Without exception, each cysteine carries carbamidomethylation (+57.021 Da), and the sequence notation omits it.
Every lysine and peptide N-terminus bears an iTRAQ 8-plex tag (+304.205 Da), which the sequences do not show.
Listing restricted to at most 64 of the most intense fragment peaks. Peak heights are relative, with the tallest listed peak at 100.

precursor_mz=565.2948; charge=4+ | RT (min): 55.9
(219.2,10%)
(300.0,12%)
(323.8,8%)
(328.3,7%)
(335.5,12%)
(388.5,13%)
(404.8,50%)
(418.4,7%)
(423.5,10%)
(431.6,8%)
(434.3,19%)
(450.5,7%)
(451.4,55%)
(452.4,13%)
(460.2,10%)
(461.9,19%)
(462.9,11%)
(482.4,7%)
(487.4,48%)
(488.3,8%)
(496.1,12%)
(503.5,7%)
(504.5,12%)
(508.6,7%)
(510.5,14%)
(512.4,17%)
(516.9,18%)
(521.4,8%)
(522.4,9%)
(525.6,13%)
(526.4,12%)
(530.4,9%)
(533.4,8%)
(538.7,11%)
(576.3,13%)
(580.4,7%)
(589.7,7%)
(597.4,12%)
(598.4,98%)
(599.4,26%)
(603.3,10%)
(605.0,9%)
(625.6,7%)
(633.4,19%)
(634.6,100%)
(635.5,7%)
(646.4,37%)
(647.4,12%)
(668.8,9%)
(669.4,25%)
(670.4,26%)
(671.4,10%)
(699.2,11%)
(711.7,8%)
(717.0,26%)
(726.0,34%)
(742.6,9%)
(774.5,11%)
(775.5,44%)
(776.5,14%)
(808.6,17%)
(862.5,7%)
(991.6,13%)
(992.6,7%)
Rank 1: ELVESECGGANPLM[Oxidation]K
Estimated confidence: 0.99
Modifications: oxidation on M14
Elemental formula: C81[13C]14H160N24[15N]2O32S2
Calculated mass: 2257.1544 Da
Matched intensity: 62%
Backbone bonds with an ion: 13 of 14
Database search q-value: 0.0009
Source protein: Peroxisomal targeting signal 1 receptor (Pex5, Q2M2R8)
Position in protein: 5-19
Precursor neutral mass: 2257.150 Da
Order not shown by the fragments: L2-V3
Peak identities:
* 451.4 = y1+
* 598.4 = y2+
* 300.0 = y2++
* 711.7 = y3+
* 808.6 = y4+
* 404.8 = y4++
* 461.9 = y5++
* 634.6 = y9++
* 699.2 = y10++
* 742.6 = y11++
* 434.3 = b1+
* 646.4 = b3+
* 775.5 = b4+
* 862.5 = b5+
* 991.6 = b6+
* 576.3 = b7++
* 605.0 = b8++
* 633.4 = b9++
* 668.8 = b10++
* 726.0 = b11++
* 774.5 = b12++
* 580.4 = y2-H2O+
* 717.0 = b11-H2O++
* 452.4 = y1+ isotope
* 599.4 = y2+ isotope
* 647.4 = b3+ isotope
* 776.5 = b4+ isotope
* 992.6 = b6+ isotope

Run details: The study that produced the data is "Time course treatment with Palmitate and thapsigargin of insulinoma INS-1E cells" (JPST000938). The sample derives from Rattus rattus. Sample details: material: INS-1E insulinoma cells; strain: INS-1E. The peptides result from digestion with trypsin. The instrument in this experiment was LTQ Orbitrap Velos; ions were fragmented by CID. Fragments were measured at unit resolution, so match them within 0.5 m/z.